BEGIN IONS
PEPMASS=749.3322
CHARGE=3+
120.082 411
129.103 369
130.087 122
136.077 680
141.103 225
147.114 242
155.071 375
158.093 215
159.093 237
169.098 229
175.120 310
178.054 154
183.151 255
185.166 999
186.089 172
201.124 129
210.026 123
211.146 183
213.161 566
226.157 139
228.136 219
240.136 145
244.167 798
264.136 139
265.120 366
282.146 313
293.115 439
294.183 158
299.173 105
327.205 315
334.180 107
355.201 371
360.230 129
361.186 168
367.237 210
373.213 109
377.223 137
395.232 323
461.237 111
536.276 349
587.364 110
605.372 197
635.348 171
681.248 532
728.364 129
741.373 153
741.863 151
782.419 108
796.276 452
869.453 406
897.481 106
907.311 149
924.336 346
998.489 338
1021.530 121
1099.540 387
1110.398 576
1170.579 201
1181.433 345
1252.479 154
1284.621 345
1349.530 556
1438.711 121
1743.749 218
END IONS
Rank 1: YEPLPPSLPAAGEQDC(+57.02)C(+57.02)GER - high
Mods: carbamidomethylation on C16 and carbamidomethylation on C17; Formula: C94H144N26O34S2; Mass error: -1.4 ppm; Share of listed intensity explained: 38%; Cleavages seen: 11 of 19; From protein: Potassium voltage-gated channel subfamily A member 3 (KCNA3, P22001); Observed mass: 2244.975 Da
Peak assignments: 175.120 y1+ +R; 361.186 y3+ +GE; 681.248 y5+ +C(+57.02)C(+57.02); 796.276 y6+ +D; 924.336 y7+ +Q; 1110.398 y9+ +GE; 1181.433 y10+ +A; 1252.479 y11+ +A; 1349.530 y12+ +P; 1743.749 y16+; 293.115 b2+ +YE; 897.481 b8+; 158.093 y1-NH3+; 907.311 y7-NH3+; 265.120 a2+; 240.136 internal PAA; 264.136 internal PPS-H2O; 282.146 internal PPS; 395.232 internal LPPS; 605.372 internal PLPPSL; 136.077 imm Y

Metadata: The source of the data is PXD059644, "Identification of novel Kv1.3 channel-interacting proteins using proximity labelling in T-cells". The sample analysed here came from Homo sapiens. Conditions of this sample: strain: Jurkat clone E6-1; material: cells; medium: RPMI-1640 with 10% FBS. The protease here was trypsin. Tandem mass spectra were obtained on Q Exactive. Fragment peaks have been charge-reduced to 1+ wherever their charge could be determined.